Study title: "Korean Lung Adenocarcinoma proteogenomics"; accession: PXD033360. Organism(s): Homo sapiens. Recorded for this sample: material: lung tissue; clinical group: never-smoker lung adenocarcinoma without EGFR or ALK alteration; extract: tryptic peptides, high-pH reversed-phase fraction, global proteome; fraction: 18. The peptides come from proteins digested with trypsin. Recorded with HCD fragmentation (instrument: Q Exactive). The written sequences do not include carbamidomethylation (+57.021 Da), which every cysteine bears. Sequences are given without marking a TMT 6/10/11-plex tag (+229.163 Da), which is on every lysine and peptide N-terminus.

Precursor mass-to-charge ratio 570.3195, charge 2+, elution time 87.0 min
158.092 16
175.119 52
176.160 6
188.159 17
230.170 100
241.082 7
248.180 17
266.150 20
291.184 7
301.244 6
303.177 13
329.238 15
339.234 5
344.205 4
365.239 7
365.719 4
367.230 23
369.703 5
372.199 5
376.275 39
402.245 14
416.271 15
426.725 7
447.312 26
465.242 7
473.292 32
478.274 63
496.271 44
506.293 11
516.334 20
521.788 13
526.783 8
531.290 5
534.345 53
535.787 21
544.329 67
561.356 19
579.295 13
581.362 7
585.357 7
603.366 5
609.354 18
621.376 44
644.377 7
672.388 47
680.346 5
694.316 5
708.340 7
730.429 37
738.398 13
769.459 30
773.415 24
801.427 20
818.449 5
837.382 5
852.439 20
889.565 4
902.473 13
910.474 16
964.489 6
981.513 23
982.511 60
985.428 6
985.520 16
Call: HEIENLR
How sure: fairly high
Alternative assignments: HELENLR, very low
Mass alone cannot separate the I and L versions.
PTMs: only the fixed ones
Molecular formula: C46[13C]4H83N14[15N]O15
Calculated mass: 1138.6298 Da
Explained intensity: 30%
Cleavages seen: 6 of 6
Order not shown by the fragments: none
What each peak is, assuming the first:
y1+	175.119
y3+	402.245
y4+	531.290
y4++	266.150
y5+	644.377
y6+	773.415
b1+	367.230
b2+	496.271
b3+	609.354
b4+	738.398
b4++	369.703
b5+	852.439
b5++	426.725
y1-NH3+	158.092
a1+	339.234
a3+	581.362
whole tag	230.170